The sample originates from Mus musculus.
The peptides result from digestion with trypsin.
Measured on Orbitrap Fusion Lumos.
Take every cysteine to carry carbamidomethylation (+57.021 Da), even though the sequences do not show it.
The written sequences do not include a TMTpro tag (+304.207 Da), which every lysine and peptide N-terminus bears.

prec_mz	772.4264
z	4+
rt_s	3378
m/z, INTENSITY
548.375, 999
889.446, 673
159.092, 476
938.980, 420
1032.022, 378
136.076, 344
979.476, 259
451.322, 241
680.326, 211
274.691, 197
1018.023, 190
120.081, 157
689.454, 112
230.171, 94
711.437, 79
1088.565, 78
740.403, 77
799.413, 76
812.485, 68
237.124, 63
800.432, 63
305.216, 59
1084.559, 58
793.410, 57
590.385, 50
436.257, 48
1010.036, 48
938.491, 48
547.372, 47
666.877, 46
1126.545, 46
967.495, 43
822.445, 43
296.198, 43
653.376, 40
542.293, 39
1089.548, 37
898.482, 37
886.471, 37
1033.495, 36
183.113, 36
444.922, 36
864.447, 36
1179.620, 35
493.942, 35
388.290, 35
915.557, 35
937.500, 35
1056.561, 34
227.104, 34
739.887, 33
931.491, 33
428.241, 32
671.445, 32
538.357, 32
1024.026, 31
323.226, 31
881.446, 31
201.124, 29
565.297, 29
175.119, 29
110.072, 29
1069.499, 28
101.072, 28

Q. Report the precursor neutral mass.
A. 3085.676 Da. Working: subtract the proton mass 1.00728 from the m/z, then multiply by 4.

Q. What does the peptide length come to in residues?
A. Peptide length = 21 residues.

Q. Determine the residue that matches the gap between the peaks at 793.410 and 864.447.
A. It works out to 71.037, which fits alanine (A) (residue mass 71.037).

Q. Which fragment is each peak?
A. 548.375 [y2] | 889.446 [b13++] | 159.092 [W immonium] | 938.980 [b14++] | 1032.022 [b15++] | 136.076 [Y immonium] | 979.476 [b6] | 451.322 [y1] | 680.326 [b3] | 274.691 [y2++] | 120.081 [F immonium] | 711.437 [y3] | 1088.565 [b16++] | 812.485 [y4] | 305.216 [cleaved tag] | 793.410 [b4] | 436.257 [b1] | 1126.545 [b7] | 183.113 [internal VT-H2O] | 864.447 [b5] | 1179.620 [b18-H2O++] | 739.887 [b10++] | 201.124 [internal VT] | 565.297 [b2]

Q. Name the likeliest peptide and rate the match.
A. MEDIADFPVRPSDVWIVTYPK
How sure: 90%

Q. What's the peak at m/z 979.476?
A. The ion at m/z 979.476 is b6, corresponding to the first 6 residues (MEDIAD), charge 1+.